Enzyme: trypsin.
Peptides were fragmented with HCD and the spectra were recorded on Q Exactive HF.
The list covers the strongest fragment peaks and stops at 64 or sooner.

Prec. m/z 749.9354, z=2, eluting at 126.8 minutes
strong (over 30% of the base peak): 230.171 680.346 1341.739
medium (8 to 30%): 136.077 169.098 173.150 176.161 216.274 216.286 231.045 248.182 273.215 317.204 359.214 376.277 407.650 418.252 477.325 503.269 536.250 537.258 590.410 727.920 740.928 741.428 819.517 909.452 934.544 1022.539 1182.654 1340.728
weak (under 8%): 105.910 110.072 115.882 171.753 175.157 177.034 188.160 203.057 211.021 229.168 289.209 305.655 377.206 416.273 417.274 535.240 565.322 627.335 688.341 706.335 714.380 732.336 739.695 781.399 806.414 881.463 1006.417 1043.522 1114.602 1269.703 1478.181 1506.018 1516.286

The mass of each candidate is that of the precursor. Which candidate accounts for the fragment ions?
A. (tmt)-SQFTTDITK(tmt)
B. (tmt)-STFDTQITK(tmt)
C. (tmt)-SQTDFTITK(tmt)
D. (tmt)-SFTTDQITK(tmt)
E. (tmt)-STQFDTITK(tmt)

Candidate B. Series b and y, matched ions: 7 for A, 13 for B, 7 for C, 10 for D and 8 for E.

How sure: very strong
Marked peaks:
* 376.277 = y1
* 477.325 = y2
* 590.410 = y3
* 819.517 = y5
* 934.544 = y6
* 1182.654 = y8
* 317.204 = b1
* 418.252 = b2
* 565.322 = b3
* 680.346 = b4
* 781.399 = b5
* 909.452 = b6
* 1022.539 = b7
* 289.209 = a1
* 881.463 = a6
* 740.928 = prec-18^2
* 230.171 = cleaved tag
* 741.428 = prec-18^2 M+1